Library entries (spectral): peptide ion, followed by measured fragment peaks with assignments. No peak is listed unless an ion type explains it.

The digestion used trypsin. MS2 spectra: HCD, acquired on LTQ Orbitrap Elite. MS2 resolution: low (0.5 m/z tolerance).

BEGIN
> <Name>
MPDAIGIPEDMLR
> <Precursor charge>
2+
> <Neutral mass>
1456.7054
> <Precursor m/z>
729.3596
|Product m/z|RA|assignment|
|---|---|---|
|760.38|100|y6|
|930.51|86|y8|
|415.18|35|b4|
|931.51|33|y8 M+1|
|1043.67|28|y9|
|344.12|22|b3|
|761.37|19|y6 M+1|
|500.31|18|a5|
|1114.69|17|y10|
|1229.69|16|y11|
|397.21|16|b4-18|
|873.48|16|y7|
|419.31|14|y3|
|387.25|13|a4|
|175.09|13|y1|
|585.31|12|b6|
|743.41|12|y6-17|
|1044.67|12|y9 M+1|
|201.05|11|a2|
|1230.73|10|y11 M+1|
|720.52|10|prec-18^2|
|528.30|9|b5|
|698.49|9|b7|
|534.36|8|y4|
|229.10|7|b2|
|1115.61|7|y10 M+1|
|1326.74|7|y12|
END
Reliability: 0.99

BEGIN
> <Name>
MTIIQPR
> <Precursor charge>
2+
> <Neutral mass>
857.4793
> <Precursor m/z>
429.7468
|Product m/z|RA|assignment|
|---|---|---|
|626.46|100|y5|
|513.36|81|y4|
|727.49|68|y6|
|205.07|32|a2|
|400.24|31|y3|
|215.15|26|b2-18|
|728.53|26|y6 M+1|
|627.41|25|y5 M+1|
|272.20|21|y2|
|233.11|20|b2|
|328.25|18|b3-18|
|255.13|16|y2-17|
|514.31|15|y4 M+1|
|383.30|5|y3-17|
|382.26|4|y3-18|
|401.32|3|y3 M+1|
END
Reliability: 0.99

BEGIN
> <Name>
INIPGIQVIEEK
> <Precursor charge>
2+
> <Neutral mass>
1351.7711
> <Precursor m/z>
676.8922
|Product m/z|RA|assignment|
|---|---|---|
|228.13|100|b2|
|1012.65|86|y9|
|506.99|51|y9^2|
|1013.61|28|y9 M+1|
|211.15|18|b2-17|
|200.14|16|a2|
|563.33|14|y10^2|
|495.32|14|b5|
|915.61|12|y8|
|129.05|12|y1-18|
|341.28|11|b3|
|147.09|10|y1|
|608.40|10|b6|
|477.45|8|b5-18|
|617.43|6|y5|
|745.42|6|y6|
|1125.75|6|y10|
|818.55|6|b8-17|
|591.28|5|b6-17|
|496.30|5|b5 M+1|
|405.19|5|y3|
END
Reliability: 0.99